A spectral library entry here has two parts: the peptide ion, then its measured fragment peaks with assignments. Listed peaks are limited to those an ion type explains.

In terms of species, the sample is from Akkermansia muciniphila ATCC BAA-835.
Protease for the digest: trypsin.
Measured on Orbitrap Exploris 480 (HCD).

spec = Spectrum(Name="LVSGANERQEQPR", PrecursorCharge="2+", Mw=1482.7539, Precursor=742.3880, mz=[101.071, 158.092, 175.119, 185.164, 213.159, 255.145, 272.171, 400.229, 407.221, 520.247, 529.270, 627.792, 636.307, 657.331, 671.335, 733.376, 733.875, 796.412, 813.423, 827.434, 925.445, 1039.497, 1056.511, 1084.537, 1184.598, 1212.589, 1254.579], abundance=[10, 10, 27, 70, 31, 48, 45, 58, 44, 10, 14, 16, 16, 24, 10, 48, 100, 14, 11, 13, 10, 23, 17, 64, 10, 53, 64], label=["immonium Q", "y1-NH3", "y1", "a2", "b2", "y2-NH3", "y2", "y3", "y6^2+", "y8-NH3^2+", "y4", "y11-NH3^2+", "y11^2+", "y5", "b7", "prec-H2O^2+", "prec-NH3^2+", "y6-NH3", "y6", "b8", "y7-NH3", "y8-NH3", "y8", "b10", "a11", "b11", "y11-NH3"])
Certainty: confident

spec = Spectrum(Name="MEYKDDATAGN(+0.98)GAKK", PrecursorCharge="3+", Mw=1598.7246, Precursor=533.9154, mz=[104.053, 129.102, 130.087, 136.075, 145.097, 147.113, 173.093, 200.140, 233.095, 259.649, 261.090, 275.207, 288.156, 292.164, 323.680, 374.203, 403.266, 427.176, 468.692, 477.703, 516.245, 518.298, 522.221, 527.913, 575.315, 579.794, 588.794, 646.352, 661.323, 667.284, 670.327, 725.847, 734.847, 747.406, 782.305, 818.443, 853.341, 933.470, 936.378, 954.381, 1030.475, 1048.493], abundance=[50, 100, 13, 12, 8, 40, 5, 5, 34, 9, 32, 12, 66, 7, 13, 6, 28, 5, 11, 6, 22, 25, 7, 7, 98, 4, 14, 61, 7, 5, 22, 16, 17, 17, 8, 6, 26, 7, 13, 9, 6, 16], label=["immonium M", "y1-H2O", "y1-NH3", "immonium Y", "AT-CO internal", "y1", "AT internal", "AK internal", "a2", "y5^2+", "b2", "y2", "y6^2+", "YK internal", "y7^2+", "y8^2+", "y4", "b7^2+", "b8-H2O^2+", "b8^2+", "y11-NH3^2+", "y5", "YKDD internal", "prec-H2O^3+", "y6", "y12-H2O^2+", "y12^2+", "y7", "y13-H2O^2+", "b5", "y13^2+", "y14-H2O^2+", "y14^2+", "y8", "b6", "y9", "b7", "y10", "b8-H2O", "b8", "y11-H2O", "y11"])
Certainty: confident

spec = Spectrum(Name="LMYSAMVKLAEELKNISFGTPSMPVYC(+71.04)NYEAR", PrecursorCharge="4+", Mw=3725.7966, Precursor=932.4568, mz=[104.053, 120.081, 136.076, 175.119, 217.136, 245.131, 246.156, 495.216, 538.263, 593.271, 652.307, 658.795, 697.304, 750.835, 751.337, 796.380, 826.350, 861.457, 952.511, 989.416, 1037.562, 1063.564, 1088.474, 1105.069, 1105.587, 1108.594, 1114.084, 1115.542, 1162.610, 1185.538, 1197.113, 1237.642, 1316.573, 1366.685, 1479.769], abundance=[24, 12, 26, 11, 18, 14, 9, 9, 7, 59, 14, 8, 6, 8, 10, 8, 35, 7, 6, 53, 8, 8, 14, 10, 16, 9, 12, 12, 12, 100, 11, 7, 7, 7, 7], label=["immonium M", "immonium F", "immonium Y", "y1", "a2", "b2", "y2", "y7^2+", "y4", "y9^2+", "y5", "y10^2+", "b6", "y12^2+", "y12^2+ isotope", "b7", "y6", "b15^2+", "b17-H2O^2+", "y7", "b9", "b19^2+", "y8", "b20-H2O^2+", "b20-NH3^2+", "b10", "b20^2+", "y19-H2O^2+", "b21^2+", "y9", "b22-H2O^2+", "b11", "y10", "b12", "b13"])
Certainty: fairly confident